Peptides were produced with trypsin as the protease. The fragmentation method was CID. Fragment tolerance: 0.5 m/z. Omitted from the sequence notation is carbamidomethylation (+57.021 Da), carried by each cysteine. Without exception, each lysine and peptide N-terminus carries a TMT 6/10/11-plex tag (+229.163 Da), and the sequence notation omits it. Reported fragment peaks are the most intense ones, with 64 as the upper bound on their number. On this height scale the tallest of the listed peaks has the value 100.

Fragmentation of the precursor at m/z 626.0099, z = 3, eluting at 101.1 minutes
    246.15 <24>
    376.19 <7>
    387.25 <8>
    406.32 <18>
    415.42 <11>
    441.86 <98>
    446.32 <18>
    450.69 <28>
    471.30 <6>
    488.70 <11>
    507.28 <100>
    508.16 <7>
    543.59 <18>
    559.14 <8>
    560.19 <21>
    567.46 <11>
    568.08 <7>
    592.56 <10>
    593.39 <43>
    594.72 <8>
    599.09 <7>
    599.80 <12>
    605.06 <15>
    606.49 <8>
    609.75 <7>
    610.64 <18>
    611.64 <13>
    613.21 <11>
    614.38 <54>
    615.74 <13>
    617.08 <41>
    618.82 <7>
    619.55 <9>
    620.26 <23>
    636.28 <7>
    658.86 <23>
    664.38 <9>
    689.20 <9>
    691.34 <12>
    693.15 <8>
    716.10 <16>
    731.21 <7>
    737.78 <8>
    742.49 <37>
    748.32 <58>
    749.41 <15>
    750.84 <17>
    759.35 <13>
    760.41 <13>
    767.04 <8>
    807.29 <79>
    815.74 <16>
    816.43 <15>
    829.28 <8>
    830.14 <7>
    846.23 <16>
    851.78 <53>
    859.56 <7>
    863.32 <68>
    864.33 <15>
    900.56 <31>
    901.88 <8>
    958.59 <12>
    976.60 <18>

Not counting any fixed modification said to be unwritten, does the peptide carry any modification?
No, none.

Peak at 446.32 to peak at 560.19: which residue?
A gap of 113.87 fits asparagine (N), residue mass 114.04.

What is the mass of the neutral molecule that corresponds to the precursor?
Multiplying (m/z − 1.00728) by 3 gives a neutral mass of 1875.008 Da.

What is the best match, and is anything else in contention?
* IQTGISAIDGMNSIAR (99%)

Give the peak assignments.
y2	246.15
y4	446.32
b2	471.30
y9^2	488.70
b8^2	507.28
y5	560.19
y11^2	568.08
b10^2	593.39
prec-H2O^3	620.26
b11^2	658.86
y6	691.34
b12^2	716.10
b5	742.49
y7	748.32
y7 M+1	749.41
b13^2	759.35
b14^2	816.43
b15^2	851.78
y8	863.32
y8 M+1	864.33
b7	900.56
y9	976.60

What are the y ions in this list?
y2, y4, y5, y6, y7, y8, y9 and y11.

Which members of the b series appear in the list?
b2, b5, b7, b8, b10, b11, b12, b13, b14 and b15.

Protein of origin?
V-type proton ATPase subunit B, brain isoform (ATP6V1B2, P21281, Homo sapiens), residues 170 to 185 (other genes whose proteins hold it: 1).

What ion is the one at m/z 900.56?
m/z 900.56: b7, the first 7 residues (IQTGISA), charge 1+.